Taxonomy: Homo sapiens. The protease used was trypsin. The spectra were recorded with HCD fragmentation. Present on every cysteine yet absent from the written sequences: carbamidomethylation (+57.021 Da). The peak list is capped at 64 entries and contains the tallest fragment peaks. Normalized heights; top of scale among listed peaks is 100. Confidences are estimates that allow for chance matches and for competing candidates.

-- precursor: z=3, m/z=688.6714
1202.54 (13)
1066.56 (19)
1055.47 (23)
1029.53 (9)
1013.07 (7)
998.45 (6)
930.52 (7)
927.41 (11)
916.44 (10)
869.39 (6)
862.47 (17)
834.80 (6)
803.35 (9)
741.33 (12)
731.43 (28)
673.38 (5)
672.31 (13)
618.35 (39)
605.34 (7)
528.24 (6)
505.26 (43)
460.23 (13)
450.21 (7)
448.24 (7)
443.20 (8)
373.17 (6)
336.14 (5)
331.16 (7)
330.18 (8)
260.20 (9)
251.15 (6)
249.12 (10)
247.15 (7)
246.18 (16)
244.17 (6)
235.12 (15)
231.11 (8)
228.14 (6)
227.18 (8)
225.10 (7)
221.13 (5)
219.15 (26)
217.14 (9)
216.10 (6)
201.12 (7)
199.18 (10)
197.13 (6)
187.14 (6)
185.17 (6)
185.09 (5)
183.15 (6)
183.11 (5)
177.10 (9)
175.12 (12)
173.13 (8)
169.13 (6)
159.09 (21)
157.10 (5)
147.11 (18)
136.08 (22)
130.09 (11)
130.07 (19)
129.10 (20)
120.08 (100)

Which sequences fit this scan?
AFSHPSNWAGFMLIGSDVK
Confidence: almost certain, 99%

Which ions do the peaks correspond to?
y1 (147.11); y2 (246.18); y4 (448.24); y5 (505.26); y6 (618.35); y7 (731.43); y8 (862.47); y10 (1066.56); b4 (443.20); b7 (741.33); b8 (927.41); b9 (998.45); b10 (1055.47); b10^2 (528.24); b11 (1202.54); y1-18 (129.10); y1-17 (130.09); int(PS-28) (157.10); int(PS) (185.09); int(LI-28) (199.18); int(SH) (225.10); int(LI) (227.18); int(HP) (235.12); int(GFM) (336.14); int(IGSD) (373.17); Imm-F (120.08); Imm-W (159.09)

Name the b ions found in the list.
b4, b7, b8, b9, b10 and b11.

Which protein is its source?
Tetratricopeptide repeat protein 28 (TTC28, Q96AY4), residues 1698 to 1716.